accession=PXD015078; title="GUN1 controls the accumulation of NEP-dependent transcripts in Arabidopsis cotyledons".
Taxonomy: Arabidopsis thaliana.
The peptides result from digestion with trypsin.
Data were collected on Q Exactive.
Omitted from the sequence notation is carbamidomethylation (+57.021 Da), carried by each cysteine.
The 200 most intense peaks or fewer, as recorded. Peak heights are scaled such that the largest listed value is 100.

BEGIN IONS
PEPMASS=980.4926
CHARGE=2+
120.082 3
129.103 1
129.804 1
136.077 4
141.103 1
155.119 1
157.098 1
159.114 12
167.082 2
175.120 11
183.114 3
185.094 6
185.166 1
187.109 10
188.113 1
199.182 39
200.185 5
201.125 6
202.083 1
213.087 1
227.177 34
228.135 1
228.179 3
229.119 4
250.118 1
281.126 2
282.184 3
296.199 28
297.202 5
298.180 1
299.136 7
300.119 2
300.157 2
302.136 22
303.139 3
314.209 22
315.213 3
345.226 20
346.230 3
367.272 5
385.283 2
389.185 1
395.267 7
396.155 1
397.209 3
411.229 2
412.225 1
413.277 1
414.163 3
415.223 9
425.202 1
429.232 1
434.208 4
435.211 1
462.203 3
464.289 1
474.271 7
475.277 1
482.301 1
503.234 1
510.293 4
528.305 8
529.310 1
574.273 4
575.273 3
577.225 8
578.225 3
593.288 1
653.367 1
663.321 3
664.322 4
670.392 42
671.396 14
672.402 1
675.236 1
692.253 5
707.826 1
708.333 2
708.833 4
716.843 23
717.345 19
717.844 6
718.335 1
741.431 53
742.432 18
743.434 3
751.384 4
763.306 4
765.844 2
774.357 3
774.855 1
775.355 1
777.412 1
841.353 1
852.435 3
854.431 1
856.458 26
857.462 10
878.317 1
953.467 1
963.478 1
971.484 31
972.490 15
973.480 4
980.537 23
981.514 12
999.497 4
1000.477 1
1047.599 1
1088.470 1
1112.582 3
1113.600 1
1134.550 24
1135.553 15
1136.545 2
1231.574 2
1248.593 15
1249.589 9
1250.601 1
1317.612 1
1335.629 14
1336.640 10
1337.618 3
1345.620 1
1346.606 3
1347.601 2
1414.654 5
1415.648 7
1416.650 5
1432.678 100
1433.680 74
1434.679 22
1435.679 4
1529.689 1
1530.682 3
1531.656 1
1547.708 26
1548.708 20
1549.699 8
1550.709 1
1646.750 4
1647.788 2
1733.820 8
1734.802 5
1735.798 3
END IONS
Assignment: LLSVDPSNYDDAPVEGIR, 0.99
PTMs: none | Molecular formula: C85H134N22O31 | Precursor error: +6.2 ppm | Share of listed intensity explained: 86% | Neutral mass: 1958.971 Da
Fragment assignments: 136.077: imm(Y); 157.098: PS-CO internal; 159.114: SV-CO internal; 167.082: PS-H2O internal; 175.120: y1; 183.114: LS-H2O internal; 185.094: PS internal; 187.109: SV internal; 188.113: SV internal 13C; 199.182: a2; 200.185: a2 13C; 201.125: LS internal; 202.083: SN internal; 213.087: DP internal; 227.177: b2; 228.179: b2 13C; 229.119: VE internal; 281.126: PSN-H2O internal; 296.199: b3-H2O; 297.202: b3-H2O 13C; 299.136: PSN internal; 300.119: DPS internal; 300.157: EGI internal; 302.136: SVD internal; 303.139: SVD internal 13C; 314.209: b3; 315.213: b3 13C; 345.226: y3; 346.230: y3 13C; 385.283: a4; 395.267: b4-H2O; 397.209: APVE internal; 413.277: b4; 414.163: DPSN internal; 415.223: LSVD internal; 462.203: PSNY internal; 474.271: y4; 475.277: y4 13C; 510.293: b5-H2O; 528.305: b5; 529.310: b5 13C; 577.225: PSNYD internal; 578.225: PSNYD internal 13C; 653.367: y6-NH3; 670.392: y6; 671.396: y6 13C; 672.402: y6 13C2; 692.253: PSNYDD internal; 708.333: y13-NH3 2+; 716.843: y13 2+; 717.345: y13 2+ 13C; 717.844: y13 2+ 13C2; 741.431: y7; 742.432: y7 13C; 743.434: y7 13C2; 765.844: y14-NH3 2+; 774.357: y14 2+; 774.855: y14 2+ 13C; 775.355: y14 2+ 13C2; 856.458: y8; 857.462: y8 13C; 953.467: y9-H2O; 971.484: y9; 972.490: y9 13C; 1134.550: y10; 1135.553: y10 13C; 1231.574: y11-NH3; 1248.593: y11; 1249.589: y11 13C; 1250.601: y11 13C2; 1317.612: y12-H2O; 1335.629: y12; 1336.640: y12 13C; 1415.648: y13-NH3; 1416.650: y13-NH3 13C; 1432.678: y13; 1433.680: y13 13C; 1434.679: y13 13C2; 1435.679: y13 13C3; 1529.689: y14-H2O; 1530.682: y14-NH3; 1547.708: y14; 1548.708: y14 13C; 1549.699: y14 13C2; 1550.709: y14 13C3; 1733.820: y16